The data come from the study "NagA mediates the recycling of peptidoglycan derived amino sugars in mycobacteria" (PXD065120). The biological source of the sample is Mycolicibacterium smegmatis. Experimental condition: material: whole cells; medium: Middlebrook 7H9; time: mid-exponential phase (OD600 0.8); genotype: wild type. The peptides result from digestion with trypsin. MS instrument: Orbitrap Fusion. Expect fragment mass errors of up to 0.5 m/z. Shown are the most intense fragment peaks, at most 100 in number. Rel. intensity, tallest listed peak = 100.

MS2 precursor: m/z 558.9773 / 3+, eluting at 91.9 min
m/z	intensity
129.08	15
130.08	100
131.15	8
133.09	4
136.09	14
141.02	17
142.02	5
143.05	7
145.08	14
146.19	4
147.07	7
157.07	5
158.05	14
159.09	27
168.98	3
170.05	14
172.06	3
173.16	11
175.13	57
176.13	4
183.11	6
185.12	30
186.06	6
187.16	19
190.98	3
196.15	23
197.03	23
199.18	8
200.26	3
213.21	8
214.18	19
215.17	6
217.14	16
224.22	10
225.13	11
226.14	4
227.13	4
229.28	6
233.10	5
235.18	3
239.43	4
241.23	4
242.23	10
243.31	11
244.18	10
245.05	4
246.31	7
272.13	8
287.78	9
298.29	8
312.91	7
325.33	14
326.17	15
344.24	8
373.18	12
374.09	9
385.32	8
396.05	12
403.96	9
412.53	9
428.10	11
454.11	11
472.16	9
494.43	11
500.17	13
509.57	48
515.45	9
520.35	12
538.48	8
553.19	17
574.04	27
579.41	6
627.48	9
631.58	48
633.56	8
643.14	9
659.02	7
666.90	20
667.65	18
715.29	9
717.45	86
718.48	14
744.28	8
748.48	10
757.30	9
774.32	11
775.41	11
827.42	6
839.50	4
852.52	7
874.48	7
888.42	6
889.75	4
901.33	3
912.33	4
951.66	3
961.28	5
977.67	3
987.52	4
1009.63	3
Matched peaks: 175.13 is y(1), 373.18 is y(3), 187.16 is y(3)++, 520.35 is y(4), 633.56 is y(5), 748.48 is y(6), 509.57 is y(8)++, 574.04 is y(9)++, 631.58 is y(10)++, 666.90 is y(11)++, 717.45 is y(12)++, 774.32 is y(13)++, 242.23 is b(2), 157.07 is y(1)-H2O, 158.05 is y(1)-NH3, 224.22 is b(2)-H2O, 225.13 is b(2)-NH3, 326.17 is b(3)-NH3, 214.18 is a(2), 553.19 is prec-H2O+++
What it could be:
* QLTADEIRDLFVVR (very strong)
Modifications: none | Monoisotopic mass: 1673.9101 Da | Mass error: +0.0 ppm | Bonds covered: 11 of 13 | Source protein: GntR-family transcriptional regulator (MSMEI_0175, I7G1C0) | Position in protein: 76-89 | Order not shown by the fragments: I7-R8